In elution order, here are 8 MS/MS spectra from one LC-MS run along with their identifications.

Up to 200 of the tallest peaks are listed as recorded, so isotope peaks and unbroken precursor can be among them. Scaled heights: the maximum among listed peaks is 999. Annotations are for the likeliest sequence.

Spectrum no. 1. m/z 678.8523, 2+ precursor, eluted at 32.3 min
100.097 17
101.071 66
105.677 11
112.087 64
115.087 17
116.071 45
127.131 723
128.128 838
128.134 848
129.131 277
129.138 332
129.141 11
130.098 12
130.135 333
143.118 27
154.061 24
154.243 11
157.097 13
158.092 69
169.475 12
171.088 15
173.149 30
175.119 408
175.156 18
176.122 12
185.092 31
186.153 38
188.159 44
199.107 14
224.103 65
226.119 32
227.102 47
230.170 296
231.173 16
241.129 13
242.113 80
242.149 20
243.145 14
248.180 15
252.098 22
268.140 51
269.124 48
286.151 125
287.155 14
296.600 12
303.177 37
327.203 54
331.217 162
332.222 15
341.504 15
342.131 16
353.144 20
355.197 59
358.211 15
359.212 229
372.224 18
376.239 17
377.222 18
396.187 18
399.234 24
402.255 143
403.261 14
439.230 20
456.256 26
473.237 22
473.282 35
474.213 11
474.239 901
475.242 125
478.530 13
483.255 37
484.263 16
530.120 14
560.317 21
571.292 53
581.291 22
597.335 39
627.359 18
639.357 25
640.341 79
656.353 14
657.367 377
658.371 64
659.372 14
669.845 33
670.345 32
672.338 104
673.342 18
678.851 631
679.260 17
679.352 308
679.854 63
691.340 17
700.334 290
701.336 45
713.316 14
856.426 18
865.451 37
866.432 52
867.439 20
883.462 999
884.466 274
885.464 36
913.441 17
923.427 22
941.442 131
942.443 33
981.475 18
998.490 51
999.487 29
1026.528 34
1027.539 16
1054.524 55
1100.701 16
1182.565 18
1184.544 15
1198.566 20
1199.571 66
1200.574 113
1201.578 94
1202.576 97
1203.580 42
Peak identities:
y1 +R 175.12
y2 +Q 303.18
y4 +GL 473.28
y5 +S 560.32
y6 +P 657.37
y8 +PE 883.46
y9 +D 998.49
b1 +(tmt)-E 359.21
b2 +D 474.24
b3 +P 571.29
b4 +E 700.33
b7 +PSG 941.44
b8 +L 1054.52
y1-NH3 158.09
y2-NH3 286.15
y3-NH3 399.23
y4-NH3 456.26
y6-H2O 639.36
y6-NH3 640.34
y8-H2O 865.45
y8-NH3 866.43
b7-H2O 923.43
a1 331.22
a4 672.34
a7 913.44
a8 1026.53
precursor-H2O 2+ 669.85
precursor 2+ 678.85
int PS-CO 157.10
int PS 185.09
int PE-CO 199.11
int PSG-H2O 224.10
int PE 227.10
int PSG 242.11
int LQ 242.15
int DPE 342.13
int PSGL 355.20
int PSGLQ 483.26
int PEPSGL 581.29
imm Q 101.07
imm R-NH3 112.09
intact tag 230.17
reporter ion 127.13
reporter ion 128.13
reporter ion 128.13
reporter ion 129.13
reporter ion 129.14
reporter ion 129.14
reporter ion 130.14
y1 M+1 176.12
intact tag M+1 231.17
y2-NH3 M+1 287.16
a1 M+1 332.22
b2 M+1 475.24
int PSGLQ M+1 484.26
y6 M+1 658.37
y6 M+2 659.37
precursor-H2O 2+ M+1 670.35
a4 M+1 673.34
precursor 2+ M+1 679.35
precursor 2+ M+2 679.85
b4 M+1 701.34
y8-NH3 M+1 867.44
y8 M+1 884.47
y8 M+2 885.46
b7 M+1 942.44
y9 M+1 999.49
a8 M+1 1027.54
Proposed peptide: (tmt)-EDPEPSGLQR, probability 0.99
Chemical formula: C54[13C]4H94N15[15N]O21 | Precursor error: +1.2 ppm | Matched intensity: 87% | Backbone bonds with an ion: 9 of 9 | From protein: Jupiter microtubule associated homolog 1 (G1TKI8) | Residues: 75-84

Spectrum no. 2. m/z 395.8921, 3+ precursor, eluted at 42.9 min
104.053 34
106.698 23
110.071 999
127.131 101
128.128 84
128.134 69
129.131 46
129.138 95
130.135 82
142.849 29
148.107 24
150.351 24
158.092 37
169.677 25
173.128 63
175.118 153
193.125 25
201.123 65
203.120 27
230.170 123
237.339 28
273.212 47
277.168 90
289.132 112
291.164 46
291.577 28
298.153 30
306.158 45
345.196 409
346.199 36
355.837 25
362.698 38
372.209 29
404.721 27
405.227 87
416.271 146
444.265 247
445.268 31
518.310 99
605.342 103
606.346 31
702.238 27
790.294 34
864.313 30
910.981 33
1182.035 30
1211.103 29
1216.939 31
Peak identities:
y1 +R 175.12
y2 +M 306.16
y3 +V 405.23
y4 +L 518.31
y5 +S 605.34
b1 +(tmt)-D 345.20
b2 +V 444.27
b3 2+ +H 291.16
y1-NH3 158.09
y2-NH3 289.13
y6-H2O 2+ 362.70
a2 416.27
int SL-CO 173.13
int SL 201.12
imm M 104.05
imm H 110.07
intact tag 230.17
reporter ion 127.13
reporter ion 128.13
reporter ion 128.13
reporter ion 129.13
reporter ion 129.14
reporter ion 130.14
b1 M+1 346.20
b2 M+1 445.27
y5 M+1 606.35
Proposed peptide: (tmt)-DVHSLVMR, probability 0.99
Chemical formula: C48[13C]4H89N14[15N]O14S | Precursor error: +0.5 ppm | Matched intensity: 83% | Backbone bonds with an ion: 7 of 7 | From protein: SPRY domain-containing protein 7 (SPRYD7, G1TGP7) | Residues: 96-103

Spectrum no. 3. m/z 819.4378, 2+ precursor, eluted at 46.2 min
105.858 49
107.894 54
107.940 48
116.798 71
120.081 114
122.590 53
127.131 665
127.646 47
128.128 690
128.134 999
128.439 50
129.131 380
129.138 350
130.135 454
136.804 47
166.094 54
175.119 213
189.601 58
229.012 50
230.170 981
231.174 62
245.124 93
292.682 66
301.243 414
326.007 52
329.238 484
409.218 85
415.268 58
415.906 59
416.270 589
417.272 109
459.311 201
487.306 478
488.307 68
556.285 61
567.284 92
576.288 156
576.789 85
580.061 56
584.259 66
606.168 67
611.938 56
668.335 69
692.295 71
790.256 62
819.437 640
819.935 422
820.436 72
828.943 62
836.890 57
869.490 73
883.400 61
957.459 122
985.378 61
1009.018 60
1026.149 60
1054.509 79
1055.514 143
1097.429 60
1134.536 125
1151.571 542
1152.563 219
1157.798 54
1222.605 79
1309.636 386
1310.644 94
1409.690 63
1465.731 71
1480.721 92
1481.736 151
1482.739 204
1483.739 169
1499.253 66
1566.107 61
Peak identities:
y1 +R 175.12
y3 +FS 409.22
y5 +SA 567.28
y6 +T 668.34
y9 +STT 957.46
y10 +P 1054.51
y11 +P 1151.57
y11 2+ 576.29
y12 +A 1222.61
y13 +S 1309.64
b1 +(tmt)-V 329.24
b2 +S 416.27
b3 +A 487.31
b7 869.49
y2-NH3 245.12
y11-NH3 1134.54
a1 301.24
a3 459.31
precursor 2+ 819.44
imm F 120.08
intact tag 230.17
reporter ion 127.13
reporter ion 128.13
reporter ion 128.13
reporter ion 129.13
reporter ion 129.14
reporter ion 130.14
intact tag M+1 231.17
b2 M+1 417.27
b3 M+1 488.31
y11 2+ M+1 576.79
precursor 2+ M+1 819.94
precursor 2+ M+2 820.44
y13 M+1 1310.64
Proposed peptide: (tmt)-VSAPPSTTTSAFSR, probability 0.99
Chemical formula: C68[13C]4H117N18[15N]O24 | Precursor error: -0.8 ppm | Matched intensity: 78% | Backbone bonds with an ion: 10 of 13 | From protein: Synaptopodin (SYNPO, G1SWW4) | Residues: 390-403

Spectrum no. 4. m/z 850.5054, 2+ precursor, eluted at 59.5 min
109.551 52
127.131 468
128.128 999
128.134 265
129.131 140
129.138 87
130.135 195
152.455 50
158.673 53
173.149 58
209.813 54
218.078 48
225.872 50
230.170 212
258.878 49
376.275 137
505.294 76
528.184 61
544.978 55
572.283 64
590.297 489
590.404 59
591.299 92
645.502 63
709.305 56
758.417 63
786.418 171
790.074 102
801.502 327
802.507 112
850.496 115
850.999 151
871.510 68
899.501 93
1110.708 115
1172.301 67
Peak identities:
y1 +K(tmt) 376.28
y3 +TL 590.40
y5 +PN 801.50
y8 +PVI 1110.71
b4 590.30
b6 +PV 786.42
b7 +I 899.50
b4-H2O 572.28
a7 871.51
precursor 2+ 850.50
intact tag 230.17
reporter ion 127.13
reporter ion 128.13
reporter ion 128.13
reporter ion 129.13
reporter ion 129.14
reporter ion 130.14
b4 M+1 591.30
y5 M+1 802.51
precursor 2+ M+1 851.00
Proposed peptide: (tmt)-SGTDPVIPNTLK(tmt), probability 0.90
Chemical formula: C70[13C]8H132N16[15N]2O23 | Precursor error: +2.4 ppm | Matched intensity: 82% | Backbone bonds with an ion: 5 of 11 | From protein: Complement C3 (LOC100346672, G1SYK4) | Residues: 1584-1595

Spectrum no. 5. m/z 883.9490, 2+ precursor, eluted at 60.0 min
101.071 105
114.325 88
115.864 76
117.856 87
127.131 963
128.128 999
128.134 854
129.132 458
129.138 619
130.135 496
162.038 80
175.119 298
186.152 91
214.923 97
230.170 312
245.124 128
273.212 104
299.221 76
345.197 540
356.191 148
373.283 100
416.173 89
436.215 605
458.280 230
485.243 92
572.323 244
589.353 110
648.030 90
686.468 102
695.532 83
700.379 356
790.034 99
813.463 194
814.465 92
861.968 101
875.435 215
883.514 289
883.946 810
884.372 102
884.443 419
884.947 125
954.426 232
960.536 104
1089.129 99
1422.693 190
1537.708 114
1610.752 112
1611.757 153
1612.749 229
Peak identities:
y1 +R 175.12
y4 +SSS 436.22
y8 954.43
y12 1422.69
b1 +(tmt)-D 345.20
b2 +L 458.28
b3 +N 572.32
b4 +Q 700.38
b5 +L 813.46
b6 +F 960.54
y2-NH3 245.12
precursor-NH3 2+ 875.44
precursor 2+ 883.95
int LNQ 356.19
imm Q 101.07
intact tag 230.17
reporter ion 127.13
reporter ion 128.13
reporter ion 128.13
reporter ion 129.13
reporter ion 129.14
reporter ion 130.14
b5 M+1 814.47
precursor 2+ M+1 884.44
precursor 2+ M+2 884.95
Proposed peptide: (tmt)-DLNQLFQQDSSSR, probability 0.99
Chemical formula: C71[13C]4H120N21[15N]O27 | Precursor error: +2.1 ppm | Matched intensity: 79% | Backbone bonds with an ion: 8 of 12 | From protein: ELKS/RAB6-interacting/CAST family member 1 (ERC1, A0A5F9CMS9) | Residues: 241-253

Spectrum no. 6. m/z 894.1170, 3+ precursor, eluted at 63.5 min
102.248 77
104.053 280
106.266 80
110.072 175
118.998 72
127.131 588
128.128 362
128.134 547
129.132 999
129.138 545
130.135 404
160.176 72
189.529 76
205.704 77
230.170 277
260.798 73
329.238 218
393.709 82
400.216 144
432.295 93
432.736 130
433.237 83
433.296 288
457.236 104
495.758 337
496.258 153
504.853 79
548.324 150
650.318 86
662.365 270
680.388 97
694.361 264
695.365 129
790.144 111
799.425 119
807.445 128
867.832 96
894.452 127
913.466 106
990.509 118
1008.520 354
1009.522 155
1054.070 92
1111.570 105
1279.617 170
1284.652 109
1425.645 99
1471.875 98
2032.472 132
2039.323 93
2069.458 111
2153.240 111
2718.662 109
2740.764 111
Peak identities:
y2 +GK(tmt) 433.30
y3 +D 548.32
y4 +N 662.37
y5 +H 799.43
y5 2+ 400.22
y6 +N 913.47
y6 2+ 457.24
y10 1284.65
b1 +(tmt)-V 329.24
b4 +SYD 694.36
b5 +L 807.45
b8 +GSG 1008.52
b8-H2O 990.51
b11-H2O 1279.62
imm M 104.05
imm H 110.07
intact tag 230.17
reporter ion 127.13
reporter ion 128.13
reporter ion 128.13
reporter ion 129.13
reporter ion 129.14
reporter ion 130.14
b4 M+1 695.37
b8 M+1 1009.52
Proposed peptide: (tmt)-VSYDLGSGMASVVSGQNHNDGK(tmt), probability 0.90
Chemical formula: C107[13C]8H184N30[15N]2O39S | Precursor error: -1.4 ppm | Matched intensity: 70% | Backbone bonds with an ion: 10 of 21 | From protein: Laminin subunit alpha-2 (LAMA2, G1SX80) | Residues: 2404-2425

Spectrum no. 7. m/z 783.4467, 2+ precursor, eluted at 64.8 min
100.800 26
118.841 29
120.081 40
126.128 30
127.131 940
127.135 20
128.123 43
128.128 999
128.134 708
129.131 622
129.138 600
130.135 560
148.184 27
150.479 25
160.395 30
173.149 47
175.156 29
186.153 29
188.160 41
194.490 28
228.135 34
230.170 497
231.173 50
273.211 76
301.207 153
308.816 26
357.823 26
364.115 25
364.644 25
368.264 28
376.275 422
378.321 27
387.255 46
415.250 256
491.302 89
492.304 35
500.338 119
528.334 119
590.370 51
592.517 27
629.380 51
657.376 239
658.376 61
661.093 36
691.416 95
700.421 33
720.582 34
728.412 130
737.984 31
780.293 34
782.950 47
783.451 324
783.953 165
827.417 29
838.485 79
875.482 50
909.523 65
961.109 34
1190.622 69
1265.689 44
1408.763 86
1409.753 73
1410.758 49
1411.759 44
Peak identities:
y1 +K(tmt) 376.28
y2 +D 491.30
y3 +V 590.37
y4 +T 691.42
y5 +F 838.49
y6 +A 909.52
y9 +NLE 1265.69
b1 +(tmt)-A 301.21
b2 +N 415.25
b3 +L 528.33
b4 +E 657.38
b5 +A 728.41
b6 +F 875.48
b9 +TVD 1190.62
a1 273.21
a2 387.26
a3 500.34
a4 629.38
a5 700.42
precursor 2+ 783.45
int NL 228.14
imm F 120.08
intact tag 230.17
reporter ion 126.13
reporter ion 127.13
reporter ion 127.14
reporter ion 128.12
reporter ion 128.13
reporter ion 128.13
reporter ion 129.13
reporter ion 129.14
reporter ion 130.14
intact tag M+1 231.17
y2 M+1 492.30
b4 M+1 658.38
precursor 2+ M+1 783.95
Proposed peptide: (tmt)-ANLEAFTVDK(tmt), probability 0.90
Chemical formula: C65[13C]8H118N14[15N]2O21 | Precursor error: -5.0 ppm | Matched intensity: 89% | Backbone bonds with an ion: 9 of 9 | From protein: Kinesin-like protein (KIF5B, G1TDU0) | Residues: 343-352

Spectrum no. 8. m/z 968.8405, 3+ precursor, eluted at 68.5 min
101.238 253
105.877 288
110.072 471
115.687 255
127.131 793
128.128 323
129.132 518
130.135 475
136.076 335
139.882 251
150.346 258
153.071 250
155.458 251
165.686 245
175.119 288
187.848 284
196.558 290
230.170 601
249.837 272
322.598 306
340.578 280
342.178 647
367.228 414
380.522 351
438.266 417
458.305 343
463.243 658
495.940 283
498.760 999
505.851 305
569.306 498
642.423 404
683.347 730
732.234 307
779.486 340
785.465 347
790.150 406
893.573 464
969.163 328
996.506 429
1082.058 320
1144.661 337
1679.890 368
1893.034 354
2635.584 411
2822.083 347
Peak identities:
y1 +R 175.12
y4 +ILG 458.31
y6 +AL 642.42
y7 +H 779.49
y10 +HDI 1144.66
b1 +(tmt)-H 367.23
b2 +A 438.27
b3 +M 569.31
b4 +N 683.35
b4 2+ 342.18
b6 2+ +LE 463.24
b7 +A 996.51
b7 2+ 498.76
imm H 110.07
imm Y 136.08
intact tag 230.17
reporter ion 127.13
reporter ion 128.13
reporter ion 129.13
reporter ion 130.14
Proposed peptide: (tmt)-HAMNLEAVNTYEGTHDIHALILGR, probability 0.90
Chemical formula: C124[13C]4H203N36[15N]O38S | Precursor error: +2.8 ppm | Matched intensity: 55% | Backbone bonds with an ion: 11 of 23 | From protein: Glutaryl-CoA dehydrogenase, mitochondrial (GCDH, G1T2E6) | Residues: 454-477

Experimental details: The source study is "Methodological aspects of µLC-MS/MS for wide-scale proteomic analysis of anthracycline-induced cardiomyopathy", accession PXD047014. The analysed material came from Oryctolagus cuniculus. Enzymatic digestion was performed using trypsin. Instrument: Q Exactive (fragmentation by HCD).